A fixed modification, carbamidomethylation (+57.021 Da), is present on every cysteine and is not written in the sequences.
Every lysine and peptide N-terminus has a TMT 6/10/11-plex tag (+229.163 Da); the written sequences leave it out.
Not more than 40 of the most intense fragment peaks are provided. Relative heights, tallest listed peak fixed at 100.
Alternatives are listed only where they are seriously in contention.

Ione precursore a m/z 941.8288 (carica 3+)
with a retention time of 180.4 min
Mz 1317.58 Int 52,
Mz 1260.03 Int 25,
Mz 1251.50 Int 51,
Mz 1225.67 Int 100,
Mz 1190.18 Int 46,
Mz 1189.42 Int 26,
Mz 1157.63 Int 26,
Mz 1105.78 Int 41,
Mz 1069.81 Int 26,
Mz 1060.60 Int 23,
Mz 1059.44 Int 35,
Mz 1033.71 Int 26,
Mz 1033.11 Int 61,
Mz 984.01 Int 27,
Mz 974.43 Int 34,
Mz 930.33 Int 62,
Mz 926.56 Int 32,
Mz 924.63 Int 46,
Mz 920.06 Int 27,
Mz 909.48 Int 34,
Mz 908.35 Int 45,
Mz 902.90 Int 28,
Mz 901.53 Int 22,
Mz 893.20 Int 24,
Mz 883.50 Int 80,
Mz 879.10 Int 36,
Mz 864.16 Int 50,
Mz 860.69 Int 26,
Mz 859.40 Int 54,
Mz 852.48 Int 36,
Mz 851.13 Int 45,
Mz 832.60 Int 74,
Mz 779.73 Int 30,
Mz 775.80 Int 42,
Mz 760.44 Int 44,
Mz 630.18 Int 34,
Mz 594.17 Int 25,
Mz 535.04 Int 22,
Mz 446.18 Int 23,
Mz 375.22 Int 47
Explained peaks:
375.22	y3 +SLR
446.18	y4 +A
760.44	y7 +QDA
859.40	y8 +V
1059.44	y10 +SL
775.80	b12++
832.60	b13++ +L
926.56	b15++ +TS
1189.42	b20++
1260.03	b22-H2O++ or b22-NH3++
1060.60	y10 M+1
Ranked matches:
- MAISNAQLEAEYLTSLVQDAASLR - 0.90
PTMs: only the fixed ones
Elemental formula: C119[13C]4H204N31[15N]O41S
Monoisotopic mass: 2822.4687 Da
Backbone bonds with an ion: 8 of 23
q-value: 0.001
Neutral mass: 2822.465 Da
Order not fixed by the main ion series: M1-Y12, Q18-A20, S22-R24

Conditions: Organism of origin: Paratrimastix pyriformis. Sample details: material: cells; tmt channels: differential centrifugation subcellular fractions (LOPIT). The proteins underwent trypsin digestion. The instrument was Orbitrap Fusion, and the fragmentation method was CID. Fragments were measured at unit resolution, so match them within 0.5 m/z.